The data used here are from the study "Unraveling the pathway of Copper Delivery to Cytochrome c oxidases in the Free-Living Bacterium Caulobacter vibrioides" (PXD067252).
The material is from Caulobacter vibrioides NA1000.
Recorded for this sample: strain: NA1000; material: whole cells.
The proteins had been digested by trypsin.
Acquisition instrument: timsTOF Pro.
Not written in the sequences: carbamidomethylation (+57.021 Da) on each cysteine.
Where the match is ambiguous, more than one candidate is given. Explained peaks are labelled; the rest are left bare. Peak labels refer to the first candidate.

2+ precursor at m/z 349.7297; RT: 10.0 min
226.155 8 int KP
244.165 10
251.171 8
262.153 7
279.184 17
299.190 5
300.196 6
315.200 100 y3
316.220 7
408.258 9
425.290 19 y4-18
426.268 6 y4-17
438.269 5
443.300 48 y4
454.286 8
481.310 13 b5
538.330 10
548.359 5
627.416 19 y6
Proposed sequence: AAIKPAK, probability 95%
Mods: none | Chemical formula: C32H59N9O8 | Calculated mass: 697.4487 Da | Explained intensity: 69% | Cleavages seen: 4 of 6 | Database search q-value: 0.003 | Specificity: one end was not made by the enzyme